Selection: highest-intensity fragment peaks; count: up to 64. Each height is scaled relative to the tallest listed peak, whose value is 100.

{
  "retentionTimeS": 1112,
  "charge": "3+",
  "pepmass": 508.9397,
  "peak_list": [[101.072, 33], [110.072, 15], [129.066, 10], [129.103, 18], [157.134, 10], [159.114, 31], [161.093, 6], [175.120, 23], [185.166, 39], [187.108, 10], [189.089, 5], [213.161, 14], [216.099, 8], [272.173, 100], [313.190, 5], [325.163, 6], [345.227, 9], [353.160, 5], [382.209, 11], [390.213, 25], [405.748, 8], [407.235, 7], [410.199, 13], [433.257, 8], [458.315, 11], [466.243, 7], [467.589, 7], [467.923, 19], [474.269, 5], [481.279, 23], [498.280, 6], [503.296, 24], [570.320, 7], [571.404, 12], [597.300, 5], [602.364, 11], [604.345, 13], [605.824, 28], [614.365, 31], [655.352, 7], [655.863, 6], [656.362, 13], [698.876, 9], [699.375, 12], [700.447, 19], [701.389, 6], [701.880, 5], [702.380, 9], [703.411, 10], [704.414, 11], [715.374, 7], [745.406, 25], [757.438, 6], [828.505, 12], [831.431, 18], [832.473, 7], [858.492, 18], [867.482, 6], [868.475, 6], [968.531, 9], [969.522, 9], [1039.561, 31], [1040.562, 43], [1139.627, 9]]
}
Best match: GASVSAGHLMPTQLR [confident, 99%]
Modifications: none
Formula: C64H109N21O20S
Calculated monoisotopic mass: 1523.7878 Da
Precursor error: +6.2 ppm
Explained intensity: 24%
Backbone bonds with an ion: 8 of 14
Residues the ladder does not order: G1-A2, S5-G7, P11-L14
Annotated peaks: {"101.07": "a2", "110.07": "immonium H", "129.07": "b2", "175.12": "y1", "216.10": "b3", "353.16": "int(SAGH)", "498.28": "y8 2+", "605.82": "y11 2+", "614.37": "y5", "698.88": "y13 2+", "699.38": "y13 2+ M+1", "745.41": "y6", "858.49": "y7"}
Another precursor seems to contribute: RYLHEGGYKGGPIVIGSAR, charge 4, m/z 508.28; its peaks: y4 390.21, b3 433.26, y5 503.30, b4 570.32, y6 602.36

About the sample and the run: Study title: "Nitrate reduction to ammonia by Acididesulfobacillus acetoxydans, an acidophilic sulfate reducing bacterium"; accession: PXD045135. The analysed material came from Acididesulfobacillus acetoxydans. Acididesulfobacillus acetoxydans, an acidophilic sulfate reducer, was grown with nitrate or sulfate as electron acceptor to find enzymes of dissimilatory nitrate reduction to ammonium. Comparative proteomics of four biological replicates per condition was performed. Recorded for this sample: strain: DSM 29876; material: cells; medium: anoxic basal medium with glycerol and yeast extract; time: mid-exponential phase; treatment: sulfate as electron acceptor (20 mM sulfate). Protein cleavage by trypsin. Fragment spectra were generated by HCD and measured on Orbitrap Exploris 480.